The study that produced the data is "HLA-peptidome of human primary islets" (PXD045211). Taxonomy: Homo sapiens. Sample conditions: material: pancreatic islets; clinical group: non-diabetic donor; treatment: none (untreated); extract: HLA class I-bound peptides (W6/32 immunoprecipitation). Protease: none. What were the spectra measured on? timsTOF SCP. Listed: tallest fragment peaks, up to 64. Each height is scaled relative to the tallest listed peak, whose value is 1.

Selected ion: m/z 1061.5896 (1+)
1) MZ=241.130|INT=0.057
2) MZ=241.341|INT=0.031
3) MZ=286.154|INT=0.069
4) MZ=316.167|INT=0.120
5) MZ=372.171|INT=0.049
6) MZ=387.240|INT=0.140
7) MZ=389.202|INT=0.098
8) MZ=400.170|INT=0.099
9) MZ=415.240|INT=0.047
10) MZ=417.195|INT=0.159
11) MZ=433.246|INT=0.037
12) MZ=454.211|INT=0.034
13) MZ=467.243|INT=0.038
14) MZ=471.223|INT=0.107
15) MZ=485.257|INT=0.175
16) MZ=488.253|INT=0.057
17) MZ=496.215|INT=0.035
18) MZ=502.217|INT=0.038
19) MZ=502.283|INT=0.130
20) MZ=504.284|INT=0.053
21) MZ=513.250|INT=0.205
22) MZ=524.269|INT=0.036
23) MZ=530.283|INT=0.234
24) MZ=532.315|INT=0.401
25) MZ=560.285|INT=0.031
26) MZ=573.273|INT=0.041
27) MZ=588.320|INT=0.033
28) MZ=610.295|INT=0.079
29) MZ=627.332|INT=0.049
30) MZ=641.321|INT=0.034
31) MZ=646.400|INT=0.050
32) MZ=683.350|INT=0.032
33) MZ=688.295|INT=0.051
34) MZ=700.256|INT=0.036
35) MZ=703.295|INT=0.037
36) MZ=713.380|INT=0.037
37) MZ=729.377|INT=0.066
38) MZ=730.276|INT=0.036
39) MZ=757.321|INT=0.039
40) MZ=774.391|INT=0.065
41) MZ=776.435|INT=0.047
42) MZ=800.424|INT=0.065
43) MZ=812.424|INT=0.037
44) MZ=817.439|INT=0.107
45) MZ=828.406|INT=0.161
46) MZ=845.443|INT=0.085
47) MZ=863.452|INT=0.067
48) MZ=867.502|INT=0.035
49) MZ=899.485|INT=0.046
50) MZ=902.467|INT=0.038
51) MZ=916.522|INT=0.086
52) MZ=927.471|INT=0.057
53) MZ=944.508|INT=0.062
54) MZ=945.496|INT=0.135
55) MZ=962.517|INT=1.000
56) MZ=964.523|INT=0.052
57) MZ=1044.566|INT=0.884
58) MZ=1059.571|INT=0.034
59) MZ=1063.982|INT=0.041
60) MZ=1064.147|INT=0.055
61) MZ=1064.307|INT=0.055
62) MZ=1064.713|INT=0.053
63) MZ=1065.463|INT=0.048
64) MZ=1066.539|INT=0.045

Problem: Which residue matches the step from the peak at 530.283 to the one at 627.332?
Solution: Spacing 97.049 -> proline (P), residue mass 97.053.

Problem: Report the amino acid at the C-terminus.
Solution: Valine, i.e. V.

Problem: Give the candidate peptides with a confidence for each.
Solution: REMIPFAVV
Confidence: 99%

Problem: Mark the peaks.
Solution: y5+ at 532.315 | y7+ at 776.435 | b2+ at 286.154 | b3+ at 417.195 | b4+ at 530.283 | b5+ at 627.332 | b6+ at 774.391 | b7+ at 845.443 | b8+ at 944.508 | b4-NH3+ at 513.250 | b5-NH3+ at 610.295 | b7-NH3+ at 828.406 | b8-NH3+ at 927.471 | a3+ at 389.202 | a4+ at 502.283 | a7+ at 817.439 | a8+ at 916.522 | precursor-NH3+ at 1044.566 | internal-PFA at 316.167 | internal-PFAV at 415.240 | internal-EMIP at 471.223

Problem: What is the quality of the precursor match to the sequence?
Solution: The calculated m/z equals 1061.5812; accordingly, the error equals +7.9 ppm.

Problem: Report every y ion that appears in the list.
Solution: y5 and y7.

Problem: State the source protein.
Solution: Septin-9 (SEPTIN9, Q9UHD8), residues 492 to 500.

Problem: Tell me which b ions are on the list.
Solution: b2, b3, b4, b5, b6, b7 and b8.